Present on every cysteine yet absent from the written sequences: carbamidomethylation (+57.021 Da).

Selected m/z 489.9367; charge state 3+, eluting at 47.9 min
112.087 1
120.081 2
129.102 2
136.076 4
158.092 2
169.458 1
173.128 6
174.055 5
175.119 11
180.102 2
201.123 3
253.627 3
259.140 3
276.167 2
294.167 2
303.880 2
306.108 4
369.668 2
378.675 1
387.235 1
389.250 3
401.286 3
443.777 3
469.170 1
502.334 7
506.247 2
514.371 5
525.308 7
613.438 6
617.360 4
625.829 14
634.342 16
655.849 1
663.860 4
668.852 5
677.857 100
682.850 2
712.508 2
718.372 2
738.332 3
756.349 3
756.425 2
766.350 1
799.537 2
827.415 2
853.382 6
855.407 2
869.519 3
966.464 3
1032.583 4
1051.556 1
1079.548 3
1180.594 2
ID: ISW(+31.99)YLRDIITR (fairly high, 90%)
Modifications: dioxidation on W3 | Error: +0.1 ppm | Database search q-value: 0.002 | From protein: Delta(3,5)-Delta(2,4)-dienoyl-CoA isomerase, mitochondrial (ECH1, Q13011) | Species: Homo sapiens | Neutral mass: 1466.788 Da
Fragment assignments: [(112.087, "imm(R-NH3)"), (136.076, "imm(Y)"), (158.092, "y1-NH3"), (173.128, "a2"), (175.119, "y1"), (201.123, "b2"), (259.140, "y2-NH3"), (276.167, "y2"), (306.108, "int SW(+31.99)"), (387.235, "y6²⁺"), (389.250, "y3"), (443.777, "y7²⁺"), (469.170, "int SW(+31.99)Y"), (502.334, "y4"), (525.308, "y8²⁺"), (617.360, "y5"), (625.829, "y9-NH3²⁺"), (634.342, "y9²⁺"), (668.852, "y10-H2O²⁺"), (677.857, "y10²⁺"), (869.519, "y7-NH3"), (966.464, "b7"), (1032.583, "y8-NH3"), (1051.556, "a8"), (1079.548, "b8")]

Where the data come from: Species: Homo sapiens. Conditions of this sample: material: right atrium biopsy; clinical group: mitral valve regurgitation; fraction: 6. Protease for the digest: trypsin. Fragment spectra were generated by HCD and measured on Q Exactive.